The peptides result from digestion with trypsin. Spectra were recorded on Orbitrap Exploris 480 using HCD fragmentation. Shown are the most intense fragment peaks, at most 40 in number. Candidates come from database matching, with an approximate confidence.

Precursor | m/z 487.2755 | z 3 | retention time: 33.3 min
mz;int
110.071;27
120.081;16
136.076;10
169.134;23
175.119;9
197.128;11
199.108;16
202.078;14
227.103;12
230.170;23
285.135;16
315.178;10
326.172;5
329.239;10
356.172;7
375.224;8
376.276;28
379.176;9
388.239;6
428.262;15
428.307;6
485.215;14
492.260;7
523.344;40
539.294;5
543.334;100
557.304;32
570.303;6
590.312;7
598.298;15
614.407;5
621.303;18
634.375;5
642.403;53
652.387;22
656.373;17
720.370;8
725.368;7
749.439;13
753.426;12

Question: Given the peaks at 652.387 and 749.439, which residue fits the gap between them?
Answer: It works out to 97.052, which fits proline (P) (residue mass 97.053).

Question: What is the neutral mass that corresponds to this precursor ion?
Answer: Result 1458.805 Da; calc: (m/z − 1.00728) × 3.

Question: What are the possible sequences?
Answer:
1) FHAELIPEFK[TMT6plex]: 0.99

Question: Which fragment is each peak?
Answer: imm(H) at 110.071, imm(F) at 120.081, cleaved tag at 230.170, b2+ at 285.135, b3+ at 356.172, y4++ at 375.224, y1+ at 376.276, b4+ at 485.215, y2+ at 523.344, a5+ at 570.303, b5+ at 598.298, y3-H2O+ at 634.375, y3+ at 652.387, y4+ at 749.439